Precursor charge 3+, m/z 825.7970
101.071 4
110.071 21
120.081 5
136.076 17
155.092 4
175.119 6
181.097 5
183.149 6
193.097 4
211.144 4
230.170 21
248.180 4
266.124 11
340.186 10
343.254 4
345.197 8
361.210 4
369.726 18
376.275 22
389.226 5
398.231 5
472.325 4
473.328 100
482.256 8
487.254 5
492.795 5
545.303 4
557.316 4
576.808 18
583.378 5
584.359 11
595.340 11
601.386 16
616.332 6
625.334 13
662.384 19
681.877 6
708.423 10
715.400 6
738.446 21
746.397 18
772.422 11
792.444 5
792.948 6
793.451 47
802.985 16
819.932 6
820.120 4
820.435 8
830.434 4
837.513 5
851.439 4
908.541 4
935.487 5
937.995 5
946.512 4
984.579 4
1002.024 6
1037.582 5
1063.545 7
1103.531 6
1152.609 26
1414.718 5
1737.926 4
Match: [TMT6plex]-DHILSIEDPIEFVHQPK[TMT6plex] 0.99
Molecular formula: C108[13C]8H181N25[15N]2O32 | Bond coverage: 16 of 16 | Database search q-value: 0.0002 | From protein: Type IV pili twitching motility protein PilT (DQK91_14975, A0A6P1ZDP4) | Organism: Oceanidesulfovibrio marinus | Residues the ladder does not order: none
Explained peaks: imm(Q) 101.071, imm(H) 110.071, imm(F) 120.081, int. PI-CO 183.149, int. PI 211.144, cleaved tag 230.170, int. HQ 266.124, int. PIE 340.186, b1+ 345.197, y4-NH3++ 361.210, y4++ 369.726, y1+ 376.275, b5-H2O++ 389.226, b5++ 398.231, y2+ 473.328, b2+ 482.256, int. PIEF 487.254, y6++ 492.795, y7++ 557.316, b8++ 576.808, y3-H2O+ 583.378, y3-NH3+ 584.359, b3+ 595.340, y3+ 601.386, b9-H2O++ 616.332, b9++ 625.334, y9++ 662.384, b10++ 681.877, b4+ 708.423, y4+ 738.446, b11++ 746.397, b12++ 819.932, precursor-NH3+++ 820.120, b12++ isotope 820.435, y5+ 837.513, b6+ 908.541, b14++ 937.995, y6+ 984.579, b15++ 1002.024, b7+ 1037.582, b8+ 1152.609, b13+ 1737.926
Likely interfering peptide: [TMT6plex]-MPSAVGYQPTLGTDLGDLQER, 3+, precursor 826.43. Ions: y1+ 175.119, y4+ 545.303, b5+ 715.400, b6+ 772.422, y7+ 830.434, b7+ 935.487, b8+ 1063.545, y10+ 1103.531, y13+ 1414.718

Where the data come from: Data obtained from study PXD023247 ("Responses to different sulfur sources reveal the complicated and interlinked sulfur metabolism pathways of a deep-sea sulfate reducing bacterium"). The sample was prepared from Oceanidesulfovibrio marinus. Sample conditions: run type: fraction series; strain: CS1; material: cells. Protein digestion was performed with trypsin. Tandem mass spectra were obtained on Q Exactive Plus by means of HCD fragmentation.